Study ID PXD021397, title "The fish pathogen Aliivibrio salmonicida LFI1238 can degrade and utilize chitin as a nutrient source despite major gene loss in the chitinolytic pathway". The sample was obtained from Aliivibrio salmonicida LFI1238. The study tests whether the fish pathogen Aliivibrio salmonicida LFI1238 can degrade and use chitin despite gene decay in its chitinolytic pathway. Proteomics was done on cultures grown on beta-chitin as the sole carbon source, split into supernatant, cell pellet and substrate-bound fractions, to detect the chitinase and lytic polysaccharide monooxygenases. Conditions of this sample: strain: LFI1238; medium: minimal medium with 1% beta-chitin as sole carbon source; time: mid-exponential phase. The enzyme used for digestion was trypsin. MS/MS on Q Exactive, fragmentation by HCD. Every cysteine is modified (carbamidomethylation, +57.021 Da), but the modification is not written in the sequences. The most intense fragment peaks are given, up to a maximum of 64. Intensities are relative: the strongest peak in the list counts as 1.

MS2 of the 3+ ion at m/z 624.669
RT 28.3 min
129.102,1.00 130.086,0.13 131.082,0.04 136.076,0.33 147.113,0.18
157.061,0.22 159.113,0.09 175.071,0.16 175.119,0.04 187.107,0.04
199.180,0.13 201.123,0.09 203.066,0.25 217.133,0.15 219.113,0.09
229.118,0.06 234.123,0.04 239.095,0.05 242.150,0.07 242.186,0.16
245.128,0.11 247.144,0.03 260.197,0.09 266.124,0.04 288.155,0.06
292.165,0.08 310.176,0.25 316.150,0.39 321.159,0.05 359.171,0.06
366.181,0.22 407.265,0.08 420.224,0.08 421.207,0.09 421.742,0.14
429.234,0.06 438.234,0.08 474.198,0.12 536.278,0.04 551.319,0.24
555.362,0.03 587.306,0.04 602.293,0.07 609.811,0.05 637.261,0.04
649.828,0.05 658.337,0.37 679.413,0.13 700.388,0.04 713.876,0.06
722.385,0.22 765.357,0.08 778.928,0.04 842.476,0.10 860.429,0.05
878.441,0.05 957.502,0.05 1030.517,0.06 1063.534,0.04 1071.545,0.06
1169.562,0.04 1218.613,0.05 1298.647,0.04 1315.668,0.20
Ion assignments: [(147.113, "y1 +K"), (310.176, "y2 +Y"), (438.234, "y3 +Q"), (551.319, "y4 +I"), (679.413, "y5 +K"), (842.476, "y6 +Y"), (421.742, "y6(2+)"), (957.502, "y7 +D"), (1071.545, "y8 +N"), (536.278, "y8(2+)"), (1218.613, "y9 +F"), (609.811, "y9(2+)"), (1315.668, "y10 +P"), (658.337, "y10(2+)"), (722.385, "y11(2+) +K"), (778.928, "y12(2+) +I"), (203.066, "b2 +SD"), (316.150, "b3 +I"), (429.234, "b4 +I"), (1030.517, "b9"), (129.102, "y1-18"), (130.086, "y1-17"), (292.165, "y2-18"), (420.224, "y3-18"), (421.207, "y3-17"), (1298.647, "y10-17"), (649.828, "y10-17(2+)"), (713.876, "y11-17(2+)"), (175.071, "a2"), (288.155, "a3"), (201.123, "internal DI-28"), (217.133, "internal PF-28"), (229.118, "internal DI"), (242.150, "internal IQ"), (242.186, "internal IK"), (245.128, "internal PF"), (359.171, "internal PFN"), (474.198, "internal PFND"), (637.261, "internal PFNDY"), (765.357, "internal PFNDYK"), (136.076, "immonium Y")]
Shortlist:
1. SDIIKPFNDYKIQYK (0.99)
Chemical formula: C88H134N20O25
Matched intensity: 79%
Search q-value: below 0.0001
Species: Aliivibrio salmonicida
Precursor neutral mass: 1870.985 Da
Order taken from the database: S1-D2